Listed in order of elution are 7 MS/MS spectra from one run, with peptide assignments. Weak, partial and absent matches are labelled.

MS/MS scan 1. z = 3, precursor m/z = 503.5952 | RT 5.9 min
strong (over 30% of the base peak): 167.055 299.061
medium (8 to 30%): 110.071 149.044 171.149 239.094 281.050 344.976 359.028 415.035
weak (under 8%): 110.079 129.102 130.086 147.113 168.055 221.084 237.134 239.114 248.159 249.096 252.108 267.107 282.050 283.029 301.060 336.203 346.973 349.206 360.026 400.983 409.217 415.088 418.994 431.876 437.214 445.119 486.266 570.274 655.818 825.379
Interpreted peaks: 147.113 is y1, 248.159 is y2, 349.206 is y3, 486.266 is y4, 655.818 is y11²⁺, 336.203 is b3, 129.102 is y1-H2O, 130.086 is y1-NH3, 171.149 is a2, 110.071 is H immonium
Peptide call: VVHEGLHNHHTTK (prob. 95%)

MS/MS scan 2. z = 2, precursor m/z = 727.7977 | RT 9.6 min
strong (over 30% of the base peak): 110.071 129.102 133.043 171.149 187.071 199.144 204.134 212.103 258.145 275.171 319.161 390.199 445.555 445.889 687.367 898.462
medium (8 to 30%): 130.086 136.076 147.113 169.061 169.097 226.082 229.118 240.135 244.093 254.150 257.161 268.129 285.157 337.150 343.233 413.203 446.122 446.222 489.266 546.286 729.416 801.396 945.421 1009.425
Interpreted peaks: 147.113 is y1, 204.134 is y2, 319.161 is y3, 546.286 is y5, 1009.425 is y10, 187.071 is b2, 129.102 is y1-H2O, 130.086 is y1-NH3, 945.421 is y10-CH4SO, 169.061 is b2-H2O, 268.129 is b3-H2O, 258.145 is a3, 133.043 is C(cam) immonium
Peptide call: EGVC[+57.0215]GSDGM[+15.9949]NIN[+0.9840]GK (prob. 90%)

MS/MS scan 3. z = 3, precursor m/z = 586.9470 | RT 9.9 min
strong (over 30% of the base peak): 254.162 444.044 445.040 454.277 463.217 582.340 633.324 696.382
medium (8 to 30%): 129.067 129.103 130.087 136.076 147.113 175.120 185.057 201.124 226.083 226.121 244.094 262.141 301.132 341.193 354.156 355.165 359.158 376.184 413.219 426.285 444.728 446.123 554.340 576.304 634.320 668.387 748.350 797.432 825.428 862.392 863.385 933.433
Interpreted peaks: 147.113 is y1, 262.141 is y2, 376.184 is y3, 463.217 is y4, 576.304 is y5, 633.324 is y6, 748.350 is y7, 863.385 is y8, 254.162 is b2, 341.193 is b3, 454.277 is b4, 582.340 is b5, 696.382 is b6, 825.428 is b7, 413.219 is b7²⁺, 129.103 is y1-H2O, 130.087 is y1-NH3, 359.158 is y3-NH3, 426.285 is a4, 554.340 is a5, 668.387 is a6, 797.432 is a7, 201.124 is internal-SI, 226.083 is internal-NE-H2O, 244.094 is internal-NE
Peptide call: RPSIQNEADN[+0.9840]GLSNDK (prob. 99%)

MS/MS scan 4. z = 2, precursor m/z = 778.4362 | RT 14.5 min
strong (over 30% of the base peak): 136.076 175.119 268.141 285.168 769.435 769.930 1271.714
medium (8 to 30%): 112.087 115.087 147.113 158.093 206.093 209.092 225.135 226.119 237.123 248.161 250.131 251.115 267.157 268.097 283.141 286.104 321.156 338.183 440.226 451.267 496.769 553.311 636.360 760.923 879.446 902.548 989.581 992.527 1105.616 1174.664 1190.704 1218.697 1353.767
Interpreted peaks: 175.119 is y1, 338.183 is y2, 451.267 is y3, 902.548 is y7, 989.581 is y8, 1174.664 is y10, 1271.714 is y11, 636.360 is y11²⁺, 285.168 is b2, 879.446 is b8, 440.226 is b8²⁺, 992.527 is b9, 496.769 is b9²⁺, 1105.616 is b10, 553.311 is b10²⁺, 1218.697 is b11, 158.093 is y1-NH3, 321.156 is y2-NH3, 267.157 is b2-H2O, 268.141 is b2-NH3, 1190.704 is a11, 769.435 is precursor-H2O²⁺, 769.930 is precursor-NH3²⁺, 226.119 is internal-PQ, 283.141 is internal-PGQ, 112.087 is R-NH3 immonium, 136.076 is Y immonium
Peptide call: QRPGQSPQLLIYR (prob. 99%)

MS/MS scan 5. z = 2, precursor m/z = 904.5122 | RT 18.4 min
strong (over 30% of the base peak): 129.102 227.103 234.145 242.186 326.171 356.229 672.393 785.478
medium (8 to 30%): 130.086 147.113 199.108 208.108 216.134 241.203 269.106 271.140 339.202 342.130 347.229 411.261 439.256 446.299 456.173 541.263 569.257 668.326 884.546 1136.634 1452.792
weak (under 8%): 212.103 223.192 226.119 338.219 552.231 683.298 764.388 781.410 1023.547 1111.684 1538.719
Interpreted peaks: nothing assigned
Peptide call: unassigned

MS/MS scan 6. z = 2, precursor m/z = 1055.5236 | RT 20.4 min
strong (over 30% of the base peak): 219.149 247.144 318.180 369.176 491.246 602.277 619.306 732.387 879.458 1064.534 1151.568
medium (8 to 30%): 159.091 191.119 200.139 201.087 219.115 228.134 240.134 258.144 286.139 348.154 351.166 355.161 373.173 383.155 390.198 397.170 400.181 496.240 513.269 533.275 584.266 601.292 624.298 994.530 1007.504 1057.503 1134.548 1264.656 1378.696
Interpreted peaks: 390.198 is y3, 491.246 is y4, 619.306 is y5, 732.387 is y6, 879.458 is y7, 1064.534 is y9, 1151.568 is y10, 1264.656 is y11, 1378.696 is y12, 247.144 is b2, 318.180 is b3, 258.144 is y2-H2O, 373.173 is y3-NH3, 601.292 is y5-H2O, 602.277 is y5-NH3, 1134.548 is y10-NH3, 219.149 is a2, 191.119 is internal-FA-CO, 200.139 is internal-IN-CO, 201.087 is internal-AE, 219.115 is internal-FA, 228.134 is internal-IN, 286.139 is internal-N[+0.9840]GI, 348.154 is internal-FAE, 400.181 is internal-N[+0.9840]GIN
Peptide call: VFAEN[+0.9840]GINISGQFLQTNEK (prob. 95%)

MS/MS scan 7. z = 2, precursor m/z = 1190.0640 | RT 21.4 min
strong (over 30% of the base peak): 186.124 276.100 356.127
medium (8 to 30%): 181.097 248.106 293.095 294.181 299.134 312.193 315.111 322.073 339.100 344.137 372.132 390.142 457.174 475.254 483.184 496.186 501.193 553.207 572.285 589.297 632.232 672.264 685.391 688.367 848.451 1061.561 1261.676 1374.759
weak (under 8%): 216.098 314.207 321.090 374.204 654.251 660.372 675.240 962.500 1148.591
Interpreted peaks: 356.127 is y2, 457.174 is y3, 672.264 is y6, 374.204 is b4, 685.391 is b7, 848.451 is b8, 962.500 is b9, 1061.561 is b10, 1148.591 is b11, 1261.676 is b12, 1374.759 is b13, 496.186 is y4-H2O, 553.207 is y5-H2O, 654.251 is y6-H2O, 186.124 is internal-GK, 216.098 is internal-TGG, 248.106 is internal-TC[+71.0371]-CO, 276.100 is internal-TC[+71.0371], 294.181 is internal-PTL-H2O, 312.193 is internal-PTL, 314.207 is internal-SLI, 390.142 is internal-GGTC[+71.0371], 475.254 is internal-PTLY, 589.297 is internal-PTLYN, 688.367 is internal-PTLYNV
Peptide call: STGKPTLYNVSLIMSDTGGTC[+71.0371]Y (prob. 75%)

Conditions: Protein digestion was performed with trypsin. Fragment spectra were generated by HCD and measured on Q Exactive.